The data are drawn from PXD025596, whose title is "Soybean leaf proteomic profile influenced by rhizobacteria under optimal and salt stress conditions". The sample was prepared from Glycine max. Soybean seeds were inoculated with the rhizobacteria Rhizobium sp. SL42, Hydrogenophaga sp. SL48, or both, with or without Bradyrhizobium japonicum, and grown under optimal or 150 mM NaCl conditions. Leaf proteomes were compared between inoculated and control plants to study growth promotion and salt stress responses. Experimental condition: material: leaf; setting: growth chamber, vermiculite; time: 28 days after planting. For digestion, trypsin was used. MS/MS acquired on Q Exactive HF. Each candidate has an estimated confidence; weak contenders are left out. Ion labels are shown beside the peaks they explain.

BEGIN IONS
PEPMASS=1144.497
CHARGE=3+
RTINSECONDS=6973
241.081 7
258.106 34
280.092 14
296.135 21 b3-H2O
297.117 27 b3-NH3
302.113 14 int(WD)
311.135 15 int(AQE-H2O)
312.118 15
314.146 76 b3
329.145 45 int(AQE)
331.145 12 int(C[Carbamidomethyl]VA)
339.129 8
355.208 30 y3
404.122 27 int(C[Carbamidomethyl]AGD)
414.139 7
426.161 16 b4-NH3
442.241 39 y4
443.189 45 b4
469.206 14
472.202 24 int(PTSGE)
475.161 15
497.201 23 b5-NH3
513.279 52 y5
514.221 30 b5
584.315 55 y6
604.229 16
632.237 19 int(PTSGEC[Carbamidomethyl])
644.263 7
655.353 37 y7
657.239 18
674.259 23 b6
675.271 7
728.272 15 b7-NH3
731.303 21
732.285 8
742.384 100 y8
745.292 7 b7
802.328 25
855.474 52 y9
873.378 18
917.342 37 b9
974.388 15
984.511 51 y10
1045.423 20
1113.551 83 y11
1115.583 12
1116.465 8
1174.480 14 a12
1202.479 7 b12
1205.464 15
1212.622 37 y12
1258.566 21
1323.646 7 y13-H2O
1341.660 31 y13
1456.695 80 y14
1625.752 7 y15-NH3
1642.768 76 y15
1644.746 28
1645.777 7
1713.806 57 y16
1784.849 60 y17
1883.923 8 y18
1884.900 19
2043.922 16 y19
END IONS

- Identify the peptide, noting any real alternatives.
  1. NAQEAC[Carbamidomethyl]AGDPTSGEC[Carbamidomethyl]VAAWDEVEELSAAASHAK - high